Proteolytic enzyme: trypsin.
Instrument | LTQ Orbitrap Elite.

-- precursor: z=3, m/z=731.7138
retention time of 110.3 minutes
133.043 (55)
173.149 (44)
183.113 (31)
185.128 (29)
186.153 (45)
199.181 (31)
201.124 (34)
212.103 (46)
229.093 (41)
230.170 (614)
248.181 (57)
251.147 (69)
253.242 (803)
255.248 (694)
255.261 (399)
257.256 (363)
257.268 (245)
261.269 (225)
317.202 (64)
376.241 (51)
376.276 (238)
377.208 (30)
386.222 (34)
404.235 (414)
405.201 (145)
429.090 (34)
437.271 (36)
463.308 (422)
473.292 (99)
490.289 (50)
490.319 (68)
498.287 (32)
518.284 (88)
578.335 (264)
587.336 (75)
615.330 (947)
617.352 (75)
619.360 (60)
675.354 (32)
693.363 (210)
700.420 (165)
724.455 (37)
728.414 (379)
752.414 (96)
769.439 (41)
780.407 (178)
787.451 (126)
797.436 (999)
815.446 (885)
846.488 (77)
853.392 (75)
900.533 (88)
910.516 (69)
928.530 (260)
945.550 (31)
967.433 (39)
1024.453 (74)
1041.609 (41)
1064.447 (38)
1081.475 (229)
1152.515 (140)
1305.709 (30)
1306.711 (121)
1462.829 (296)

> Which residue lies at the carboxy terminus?
Lysine, symbol K.

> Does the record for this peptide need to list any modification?
Yes, it carries a TMT 6/10/11-plex tag on the N-terminus, carbamidomethylation on C13 and a TMT 6/10/11-plex tag on K17.

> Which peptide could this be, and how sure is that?
(+229.16)-SSPNLSIIAGGNC(+57.02)DDSK(+229.16) (99%)

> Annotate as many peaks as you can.
376.28 -> y1; 463.31 -> y2; 578.34 -> y3; 693.36 -> y4; 853.39 -> y5; 967.43 -> y6; 1024.45 -> y7; 1081.48 -> y8; 1152.52 -> y9; 317.20 -> b1; 404.24 -> b2; 615.33 -> b4; 728.41 -> b5; 815.45 -> b6; 928.53 -> b7; 1041.61 -> b8; 675.35 -> y4-18; 1064.45 -> y8-17; 386.22 -> b2-18; 797.44 -> b6-18; 910.52 -> b7-18; 376.24 -> a2; 473.29 -> a3; 587.34 -> a4; 700.42 -> a5; 787.45 -> a6; 900.53 -> a7; 183.11 -> internal-LS-18; 185.13 -> internal-IA; 201.12 -> internal-LS; 212.10 -> internal-PN; 229.09 -> internal-GGN; 133.04 -> immonium C(cam); 230.17 -> tag ion

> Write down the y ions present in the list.
y1, y2, y3, y4, y5, y6, y7, y8 and y9.

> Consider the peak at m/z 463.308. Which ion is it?
That peak, m/z 463.308, is y2: the last 2 residues (SK), charge 1+.

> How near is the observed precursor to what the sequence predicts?
Against the calculated m/z of 731.7122, the error is +2.1 ppm.

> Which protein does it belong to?
Multifunctional fusion protein (A0A3Q2EDG7), residues 402 to 418 (not unique: other genes encoding it, 1).